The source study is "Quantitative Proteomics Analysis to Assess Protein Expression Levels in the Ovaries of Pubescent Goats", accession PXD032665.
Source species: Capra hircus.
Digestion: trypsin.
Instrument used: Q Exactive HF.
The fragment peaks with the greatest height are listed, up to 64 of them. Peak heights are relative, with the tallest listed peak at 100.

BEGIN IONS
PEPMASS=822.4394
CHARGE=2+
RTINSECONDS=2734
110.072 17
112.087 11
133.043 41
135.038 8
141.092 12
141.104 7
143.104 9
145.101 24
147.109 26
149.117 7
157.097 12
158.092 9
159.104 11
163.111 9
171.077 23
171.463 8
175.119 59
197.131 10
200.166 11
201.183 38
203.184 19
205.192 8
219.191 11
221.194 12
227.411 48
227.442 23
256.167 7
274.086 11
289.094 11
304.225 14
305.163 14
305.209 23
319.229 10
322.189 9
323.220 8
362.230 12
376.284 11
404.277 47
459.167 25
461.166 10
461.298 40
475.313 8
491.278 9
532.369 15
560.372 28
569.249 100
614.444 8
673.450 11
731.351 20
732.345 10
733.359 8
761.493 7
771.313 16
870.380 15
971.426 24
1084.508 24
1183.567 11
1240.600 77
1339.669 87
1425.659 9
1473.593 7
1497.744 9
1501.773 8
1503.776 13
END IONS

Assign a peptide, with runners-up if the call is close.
{"[+304.2054]-VGVLTVSDSC[+57.0215]FR": "99%"}

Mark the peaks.
112.087 (immonium R-NH3) | 133.043 (immonium C(cam)) | 157.097 (internal GV) | 158.092 (y1-NH3) | 175.119 (y1) | 305.163 (y2-NH3) | 322.189 (y2) | 376.284 (a1) | 404.277 (b1) | 461.298 (b2) | 532.369 (a3) | 560.372 (b3) | 569.249 (y4) | 673.450 (b4) | 771.313 (y6) | 870.380 (y7) | 971.426 (y8) | 1084.508 (y9) | 1183.567 (y10) | 1240.600 (y11)

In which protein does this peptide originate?
Gephyrin (A0A8C2RHB9), residues 17 to 28; number of other genes with the same peptide: 4.

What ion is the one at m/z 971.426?
Ion: y8. m/z: 971.426. Corresponds to the last 8 residues (TVSDSCFR), charge 1+.